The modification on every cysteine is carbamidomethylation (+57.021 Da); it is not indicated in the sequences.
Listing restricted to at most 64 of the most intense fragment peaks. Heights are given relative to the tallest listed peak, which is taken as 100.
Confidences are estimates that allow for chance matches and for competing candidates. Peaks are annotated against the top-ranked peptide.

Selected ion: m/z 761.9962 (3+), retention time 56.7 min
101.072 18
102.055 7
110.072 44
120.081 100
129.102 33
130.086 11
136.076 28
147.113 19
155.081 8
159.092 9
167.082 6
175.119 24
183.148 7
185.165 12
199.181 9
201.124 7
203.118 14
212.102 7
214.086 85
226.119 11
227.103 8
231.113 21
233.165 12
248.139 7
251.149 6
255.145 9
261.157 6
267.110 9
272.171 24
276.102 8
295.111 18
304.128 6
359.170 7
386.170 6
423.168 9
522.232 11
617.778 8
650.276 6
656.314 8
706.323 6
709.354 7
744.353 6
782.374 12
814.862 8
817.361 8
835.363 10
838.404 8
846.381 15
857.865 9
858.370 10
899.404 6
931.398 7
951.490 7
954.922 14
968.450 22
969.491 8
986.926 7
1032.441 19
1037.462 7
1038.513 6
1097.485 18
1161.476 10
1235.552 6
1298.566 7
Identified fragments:
imm Q 101.072
imm E 102.055
imm H 110.072
imm F 120.081
imm Y 136.076
y1 175.119
b2-CH4SO 231.113
y2-NH3 255.145
y2 272.171
b2 295.111
b3-CH4SO 359.170
b3 423.168
y6 846.381
y14++ 857.865
y14++ M+1 858.370
y15-CH4SO++ 899.404
y15++ 931.398
y8-CH4SO 968.450
y16-NH3++ 986.926
y8 1032.441
y9-CH4SO 1097.485
y9 1161.476
y10 1298.566
Rank 1: FM[Oxidation]QFSSLEHEGEYYM[Oxidation]TPR [0.99]
Modified residues: oxidation on M2 and oxidation on M15
Calculated mass: 2282.9613 Da
Mass error: +2.4 ppm
Explained intensity: 50%
Backbone bonds with an ion: 9 of 17
Organism: Homo sapiens
Order not fixed by the main ion series: F1-M2, S5-E8, G11-E12, Y13-T16

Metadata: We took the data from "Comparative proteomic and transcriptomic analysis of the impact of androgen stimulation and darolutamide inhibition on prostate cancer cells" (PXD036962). Sample origin: Homo sapiens. Androgen-sensitive VCaP prostate cancer cells were stimulated with the synthetic androgen R1881 and treated with the AR antagonist darolutamide, and profiled by label-free proteomics at two time points. The study compares protein responses with transcript responses to androgen stimulation and AR inhibition. Recorded for this sample: strain: VCaP; material: prostate cancer cell line. Digestion: trypsin. Mass spectrometer: Q Exactive Plus. Fragmentation method: HCD.